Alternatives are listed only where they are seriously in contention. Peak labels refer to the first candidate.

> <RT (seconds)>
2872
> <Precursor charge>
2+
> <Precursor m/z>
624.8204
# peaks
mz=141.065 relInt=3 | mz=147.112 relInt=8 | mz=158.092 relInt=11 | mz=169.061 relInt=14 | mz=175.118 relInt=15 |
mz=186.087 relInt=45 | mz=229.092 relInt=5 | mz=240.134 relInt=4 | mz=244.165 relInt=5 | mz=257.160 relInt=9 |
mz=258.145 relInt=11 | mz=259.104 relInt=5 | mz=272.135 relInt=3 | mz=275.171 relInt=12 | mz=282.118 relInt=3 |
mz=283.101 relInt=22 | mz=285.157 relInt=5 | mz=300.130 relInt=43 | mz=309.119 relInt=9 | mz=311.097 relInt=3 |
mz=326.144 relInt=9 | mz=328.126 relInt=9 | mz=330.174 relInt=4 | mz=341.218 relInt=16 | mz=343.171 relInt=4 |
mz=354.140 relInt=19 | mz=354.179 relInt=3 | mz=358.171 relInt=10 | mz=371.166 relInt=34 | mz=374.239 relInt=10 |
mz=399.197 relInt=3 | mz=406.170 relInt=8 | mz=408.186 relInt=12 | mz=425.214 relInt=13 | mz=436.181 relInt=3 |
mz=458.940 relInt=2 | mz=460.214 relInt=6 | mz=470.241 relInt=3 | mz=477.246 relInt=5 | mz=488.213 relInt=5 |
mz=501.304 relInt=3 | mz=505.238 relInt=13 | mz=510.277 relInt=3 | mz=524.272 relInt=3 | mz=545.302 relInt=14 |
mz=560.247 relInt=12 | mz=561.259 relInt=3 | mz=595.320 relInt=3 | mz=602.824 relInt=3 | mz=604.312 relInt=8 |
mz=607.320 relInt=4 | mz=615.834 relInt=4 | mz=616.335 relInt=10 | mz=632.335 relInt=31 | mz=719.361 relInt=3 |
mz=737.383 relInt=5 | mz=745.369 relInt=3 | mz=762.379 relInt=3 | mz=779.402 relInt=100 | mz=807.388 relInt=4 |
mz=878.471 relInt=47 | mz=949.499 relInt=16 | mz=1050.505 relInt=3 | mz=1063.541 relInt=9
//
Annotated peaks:
- 147.112: y1
- 275.171: y2
- 374.239: y3
- 545.302: y5
- 632.335: y6
- 779.402: y7
- 878.471: y8
- 1063.541: y10
- 186.087: b2
- 300.130: b3
- 371.166: b4
- 257.160: y2-H2O
- 258.145: y2-NH3
- 762.379: y7-NH3
- 169.061: b2-NH3
- 282.118: b3-H2O
- 283.101: b3-NH3
- 354.140: b4-NH3
- 158.092: a2
- 272.135: a3
- 343.171: a4
- 229.092: internal NN
- 259.104: internal SGN
- 285.157: internal NAV
- 358.171: internal SGNV
- 399.197: internal NNAV
- 406.170: internal FSGN
Ranking:
- ANNAVFSGNVQK (99%)
PTMs: none
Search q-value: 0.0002
Taxon: Rattus norvegicus
Order taken from the database: A1-N2, G8-N9

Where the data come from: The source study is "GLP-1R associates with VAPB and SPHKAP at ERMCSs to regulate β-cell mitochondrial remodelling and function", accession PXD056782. Material from Rattus norvegicus was analysed. Protein digestion was performed with trypsin. Instrument: Q Exactive; fragmentation: HCD.